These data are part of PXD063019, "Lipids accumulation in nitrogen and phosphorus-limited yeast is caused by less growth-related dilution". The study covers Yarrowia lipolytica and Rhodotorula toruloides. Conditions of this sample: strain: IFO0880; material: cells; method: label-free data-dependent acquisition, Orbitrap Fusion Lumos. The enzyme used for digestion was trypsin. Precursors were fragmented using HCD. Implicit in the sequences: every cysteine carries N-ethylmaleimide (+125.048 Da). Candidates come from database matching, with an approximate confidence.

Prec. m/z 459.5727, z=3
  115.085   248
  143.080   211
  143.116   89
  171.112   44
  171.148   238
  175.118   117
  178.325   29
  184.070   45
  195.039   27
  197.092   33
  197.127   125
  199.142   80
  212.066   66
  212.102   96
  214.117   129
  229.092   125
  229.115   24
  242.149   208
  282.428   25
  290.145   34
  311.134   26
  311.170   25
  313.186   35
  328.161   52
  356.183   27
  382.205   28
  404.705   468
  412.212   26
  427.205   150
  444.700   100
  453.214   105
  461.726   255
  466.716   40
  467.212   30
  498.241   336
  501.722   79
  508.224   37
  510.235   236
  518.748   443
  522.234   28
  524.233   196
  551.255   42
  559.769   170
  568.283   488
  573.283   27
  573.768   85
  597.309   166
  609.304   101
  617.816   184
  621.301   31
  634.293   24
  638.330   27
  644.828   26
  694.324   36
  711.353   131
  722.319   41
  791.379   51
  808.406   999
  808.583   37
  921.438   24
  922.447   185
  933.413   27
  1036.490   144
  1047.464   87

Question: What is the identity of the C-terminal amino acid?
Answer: That is arginine (R).

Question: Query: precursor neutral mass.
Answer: The m/z less the proton mass (1.00728), all multiplied by 3, is 1375.696 Da.

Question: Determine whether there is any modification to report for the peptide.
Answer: Negative.

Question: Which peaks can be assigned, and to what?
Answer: 175.118: y1 +R; 290.145: y2 +D; 427.205: y3 +H; 498.241: y4 +A; 597.309: y5 +V; 711.353: y6 +N; 356.183: y6(2+); 808.406: y7 +P; 404.705: y7(2+); 922.447: y8 +N; 461.726: y8(2+); 1036.490: y9 +N; 518.748: y9(2+); 568.283: y10(2+) +V; 617.816: y11(2+) +V; 412.212: y11(3+); 143.080: b2 +AA; 242.149: b3 +V; 694.324: y6-NH3; 791.379: y7-NH3; 453.214: y8-NH3(2+); 510.235: y9-NH3(2+); 559.769: y10-NH3(2+); 609.304: y11-NH3(2+); 644.828: y12-NH3(2+); 115.085: a2; 143.116: internal-AV-CO; 171.112: internal-AV; 171.148: internal-VV-CO; 199.142: internal-VV; 212.102: internal-NP; 214.117: internal-VN; 229.092: internal-NN; 311.170: internal-PNV; 313.186: internal-VVN; 328.161: internal-VNN; 382.205: internal-PNVA; 634.293: internal-PNVAHD

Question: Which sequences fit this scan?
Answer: AAVVNNPNVAHDR [near certain, 99%]